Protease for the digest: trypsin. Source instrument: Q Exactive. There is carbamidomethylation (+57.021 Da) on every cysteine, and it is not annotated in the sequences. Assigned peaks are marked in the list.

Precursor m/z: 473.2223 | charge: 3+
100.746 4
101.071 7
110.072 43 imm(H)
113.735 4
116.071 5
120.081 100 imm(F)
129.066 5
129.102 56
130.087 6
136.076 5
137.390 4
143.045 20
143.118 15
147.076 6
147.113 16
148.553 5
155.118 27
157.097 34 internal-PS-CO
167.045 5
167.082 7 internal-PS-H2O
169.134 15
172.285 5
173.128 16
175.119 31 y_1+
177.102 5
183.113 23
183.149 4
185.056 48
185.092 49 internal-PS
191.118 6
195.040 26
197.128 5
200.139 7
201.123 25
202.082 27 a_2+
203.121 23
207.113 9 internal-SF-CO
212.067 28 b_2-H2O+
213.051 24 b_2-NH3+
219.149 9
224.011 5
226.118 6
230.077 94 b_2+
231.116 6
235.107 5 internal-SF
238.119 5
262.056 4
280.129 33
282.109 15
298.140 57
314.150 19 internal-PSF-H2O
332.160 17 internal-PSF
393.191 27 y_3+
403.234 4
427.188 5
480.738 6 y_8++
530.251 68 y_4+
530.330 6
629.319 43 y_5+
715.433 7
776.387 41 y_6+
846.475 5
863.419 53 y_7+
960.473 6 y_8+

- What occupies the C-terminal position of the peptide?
  Residue: arginine (R).

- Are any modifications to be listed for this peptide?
  Negative.

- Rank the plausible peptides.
  DNLDPSFVHSMR (confidence 0.99)

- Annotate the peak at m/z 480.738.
  The ion y_8++ accounts for m/z 480.738: the last 8 residues (PSFVHSMR), charge 2+.

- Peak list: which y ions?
  y1, y3, y4, y5, y6, y7 and y8.

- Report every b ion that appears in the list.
  b2.